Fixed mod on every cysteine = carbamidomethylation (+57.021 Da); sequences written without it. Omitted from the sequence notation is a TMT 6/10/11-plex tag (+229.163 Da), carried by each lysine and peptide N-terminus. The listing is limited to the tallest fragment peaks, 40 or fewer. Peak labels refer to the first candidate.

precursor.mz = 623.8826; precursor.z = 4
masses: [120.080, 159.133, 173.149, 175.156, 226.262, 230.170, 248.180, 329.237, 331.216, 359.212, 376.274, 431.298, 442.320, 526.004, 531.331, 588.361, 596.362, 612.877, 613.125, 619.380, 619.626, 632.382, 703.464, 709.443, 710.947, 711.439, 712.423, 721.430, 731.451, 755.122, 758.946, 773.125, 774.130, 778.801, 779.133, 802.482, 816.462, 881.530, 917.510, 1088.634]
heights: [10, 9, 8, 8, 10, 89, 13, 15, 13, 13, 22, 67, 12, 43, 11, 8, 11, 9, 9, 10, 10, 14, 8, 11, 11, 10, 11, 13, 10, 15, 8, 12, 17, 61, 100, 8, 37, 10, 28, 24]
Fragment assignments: {"376.274": "y(1) +K", "431.298": "y(3)²⁺ +QK", "526.004": "y(7)³⁺", "881.530": "y(9)²⁺ +AD", "721.430": "y(13)³⁺", "331.216": "b(1) +T", "531.331": "b(3) +SL", "632.382": "b(4) +T", "731.451": "b(5) +V", "802.482": "b(6) +A", "917.510": "b(7) +D", "758.946": "b(10)²⁺ +KIE", "816.462": "b(11)²⁺ +D", "1088.634": "y(5)-NH3", "619.380": "prec-H2O⁴⁺", "619.626": "prec-NH3⁴⁺", "230.170": "whole tag"}
Rank 1: TSLTVADKIEDQKK (very strong, 99%)
Chemical formula: C99[13C]16H198N22[15N]4O33 | Share of listed intensity explained: 52% | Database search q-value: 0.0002 | Protein match: Kinesin-like protein KIF11 (KIF11, P52732) | Protein's organism: Homo sapiens | Measured neutral mass: 2491.501 Da

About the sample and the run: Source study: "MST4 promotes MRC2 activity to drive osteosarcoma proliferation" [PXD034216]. The sample was obtained from Homo sapiens. Conditions of this sample: strain: SaOS-2; material: osteosarcoma cells; tmt mix: MST4 overexpression and empty vector control, three replicates each. The proteins underwent trypsin digestion. The mass spectrometer used was Orbitrap Fusion, with HCD as the fragmentation method.